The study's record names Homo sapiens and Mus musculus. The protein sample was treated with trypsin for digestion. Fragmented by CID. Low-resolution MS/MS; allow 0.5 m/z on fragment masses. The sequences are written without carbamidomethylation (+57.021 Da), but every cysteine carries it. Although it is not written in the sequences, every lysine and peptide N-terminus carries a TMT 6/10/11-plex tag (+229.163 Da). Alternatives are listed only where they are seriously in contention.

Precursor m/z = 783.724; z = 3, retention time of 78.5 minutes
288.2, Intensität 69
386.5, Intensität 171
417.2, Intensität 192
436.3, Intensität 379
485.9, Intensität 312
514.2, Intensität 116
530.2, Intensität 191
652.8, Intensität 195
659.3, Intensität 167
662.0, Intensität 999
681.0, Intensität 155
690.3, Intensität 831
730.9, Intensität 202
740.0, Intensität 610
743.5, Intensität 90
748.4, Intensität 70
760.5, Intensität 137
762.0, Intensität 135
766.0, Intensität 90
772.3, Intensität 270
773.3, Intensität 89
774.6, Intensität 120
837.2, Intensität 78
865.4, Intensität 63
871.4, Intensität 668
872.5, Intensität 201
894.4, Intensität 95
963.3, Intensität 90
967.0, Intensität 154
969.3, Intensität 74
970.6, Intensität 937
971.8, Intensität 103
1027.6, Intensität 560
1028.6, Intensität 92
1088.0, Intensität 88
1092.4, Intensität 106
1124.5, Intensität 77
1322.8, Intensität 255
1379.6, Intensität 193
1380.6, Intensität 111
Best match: EGDQLVVGPTDDGCFLELR, 99%
Theoretical neutral mass: 2348.1521 Da
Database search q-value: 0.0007
Assigned peaks:
m/z 288.2: y2
m/z 417.2: y3
m/z 530.2: y4
m/z 894.4: y7
m/z 662.0: y11²⁺
m/z 1379.6: y12
m/z 690.3: y12²⁺
m/z 740.0: y13²⁺
m/z 659.3: b4
m/z 772.3: b5
m/z 871.4: b6
m/z 436.3: b6²⁺
m/z 970.6: b7
m/z 485.9: b7²⁺
m/z 1027.6: b8
m/z 967.0: b16²⁺
m/z 1088.0: b18²⁺
m/z 652.8: y11-H2O²⁺
m/z 730.9: y13-H2O²⁺
m/z 514.2: b8²⁺ or b3-NH3
m/z 1322.8: y11 or b11-H2O
m/z 773.3: b5+i
m/z 872.5: b6+i
m/z 971.8: b7+i
m/z 1028.6: b8+i
m/z 1380.6: y12+i